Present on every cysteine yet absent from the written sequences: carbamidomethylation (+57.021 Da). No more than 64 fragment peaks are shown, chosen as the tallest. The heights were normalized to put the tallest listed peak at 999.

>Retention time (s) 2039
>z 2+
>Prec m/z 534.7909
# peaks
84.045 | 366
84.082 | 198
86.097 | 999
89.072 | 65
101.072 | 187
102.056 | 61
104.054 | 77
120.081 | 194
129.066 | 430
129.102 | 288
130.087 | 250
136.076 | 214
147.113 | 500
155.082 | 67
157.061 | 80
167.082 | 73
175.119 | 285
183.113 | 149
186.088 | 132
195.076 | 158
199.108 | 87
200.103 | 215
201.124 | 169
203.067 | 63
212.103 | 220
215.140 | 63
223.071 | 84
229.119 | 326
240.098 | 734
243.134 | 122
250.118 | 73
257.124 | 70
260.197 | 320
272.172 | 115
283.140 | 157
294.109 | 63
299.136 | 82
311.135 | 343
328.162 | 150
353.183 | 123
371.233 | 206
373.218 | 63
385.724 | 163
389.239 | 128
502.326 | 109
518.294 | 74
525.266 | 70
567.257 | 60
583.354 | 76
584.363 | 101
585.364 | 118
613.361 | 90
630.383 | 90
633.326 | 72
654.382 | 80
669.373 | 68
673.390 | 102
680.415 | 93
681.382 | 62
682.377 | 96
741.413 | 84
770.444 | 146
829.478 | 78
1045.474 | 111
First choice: (-17.03)-QQAQQIELK (confidence 99%)
PTMs: cyclisation to pyroglutamate on the N-terminus
Theoretical neutral mass: 1067.5611 Da
Share of listed intensity explained: 58%
Bond coverage: 7 of 8
Protein: Pitrilysin metalloproteinase 1 (PITRM1, A0ABI7Z466)
Species: Felis catus
Residues whose order the peaks leave open: Q1-Q2
Fragment assignments:
* 147.113 = y1
* 260.197 = y2
* 389.239 = y3
* 502.326 = y4
* 630.383 = y5
* 829.478 = y7
* 240.098 = b2
* 311.135 = b3
* 567.257 = b5
* 129.102 = y1-H2O
* 130.087 = y1-NH3
* 371.233 = y3-H2O
* 613.361 = y5-NH3
* 741.413 = y6-NH3
* 223.071 = b2-NH3
* 294.109 = b3-NH3
* 84.045 = a1
* 212.103 = a2
* 283.140 = a3
* 200.103 = int. QA
* 215.140 = int. IE-CO
* 243.134 = int. IE
* 257.124 = int. QQ
* 328.162 = int. QAQ
* 84.082 = immonium K-NH3
* 86.097 = immonium L/I
* 101.072 = immonium Q
* 102.056 = immonium E

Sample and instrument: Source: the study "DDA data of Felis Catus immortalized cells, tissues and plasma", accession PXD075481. Source organism: Felis catus. The sample: material: brain tissue; health: healthy. The protein sample was treated with trypsin for digestion. Tandem mass spectra were obtained on Q Exactive HF by means of HCD fragmentation.